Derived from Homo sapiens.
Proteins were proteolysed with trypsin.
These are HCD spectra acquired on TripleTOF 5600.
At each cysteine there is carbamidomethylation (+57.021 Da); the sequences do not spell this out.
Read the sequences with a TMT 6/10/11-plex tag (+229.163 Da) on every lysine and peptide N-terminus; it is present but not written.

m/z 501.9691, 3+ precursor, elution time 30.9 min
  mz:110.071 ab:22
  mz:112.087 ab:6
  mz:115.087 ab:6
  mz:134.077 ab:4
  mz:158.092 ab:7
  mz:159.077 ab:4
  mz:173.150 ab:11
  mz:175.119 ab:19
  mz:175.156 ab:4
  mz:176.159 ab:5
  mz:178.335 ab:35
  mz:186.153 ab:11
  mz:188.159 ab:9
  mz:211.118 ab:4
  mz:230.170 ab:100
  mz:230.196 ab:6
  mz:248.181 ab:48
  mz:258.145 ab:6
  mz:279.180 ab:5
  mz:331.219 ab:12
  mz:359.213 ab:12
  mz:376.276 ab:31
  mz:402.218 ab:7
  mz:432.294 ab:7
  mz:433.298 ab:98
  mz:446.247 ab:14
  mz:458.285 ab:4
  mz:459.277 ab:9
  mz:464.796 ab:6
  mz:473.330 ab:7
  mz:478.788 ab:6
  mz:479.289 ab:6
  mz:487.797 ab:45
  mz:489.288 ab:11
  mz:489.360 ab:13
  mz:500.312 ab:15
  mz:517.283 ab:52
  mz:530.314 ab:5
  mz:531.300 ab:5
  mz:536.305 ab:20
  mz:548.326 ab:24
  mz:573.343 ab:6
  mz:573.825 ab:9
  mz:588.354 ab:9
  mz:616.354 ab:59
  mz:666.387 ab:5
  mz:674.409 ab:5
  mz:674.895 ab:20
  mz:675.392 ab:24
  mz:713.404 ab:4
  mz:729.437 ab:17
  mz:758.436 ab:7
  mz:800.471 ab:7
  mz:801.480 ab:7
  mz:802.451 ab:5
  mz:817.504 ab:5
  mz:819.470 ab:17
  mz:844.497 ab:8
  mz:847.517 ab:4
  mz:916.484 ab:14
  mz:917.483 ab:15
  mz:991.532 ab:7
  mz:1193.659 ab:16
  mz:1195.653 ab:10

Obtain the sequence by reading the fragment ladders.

Precursor m/z = 501.9691, charge = 3+, neutral mass = 1502.885 Da.

y series | from C-terminus | start H2O + H+ (19.018):
y1 376.276: +357.258 = K(+229.16)
y2 433.298: +57.022 = G
y3 548.326: +115.028 = D
Last y -> MH+ (whole peptide): 955.57 = unidentified residues

Start at 1.007 (a proton) and follow the b series from the N-terminus:
b1 359.213: +358.206 = E with the terminal +229.16
b2 446.247: +87.034 = S
b3 517.283: +71.036 = A
b4 616.354: +99.071 = V
b5 729.437: +113.083 = L/I
b6 800.471: +71.034 = A

Between the cleavages of b 800.471 and y 548.326, by the precursor mass: 156.10 = R

The spectrum is assigned to ESAVIARDGK, calculated mass 1502.882 Da. Caveat: nothing in these steps tells L from I.

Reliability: 0.99
Marked peaks:
112.087,imm R-NH3
230.170,whole tag
258.145,SAV internal
331.219,a1
359.213,b1
376.276,y1
433.298,y2
446.247,b2
478.788,b7(2+)
479.289,b7(2+) M+1
489.288,a3
517.283,b3
530.314,y3-H2O
531.300,y3-NH3
536.305,b8(2+)
548.326,y3
573.343,y9(2+)
588.354,a4
616.354,b4
729.437,b5
758.436,y5-NH3
800.471,b6
801.480,b6 M+1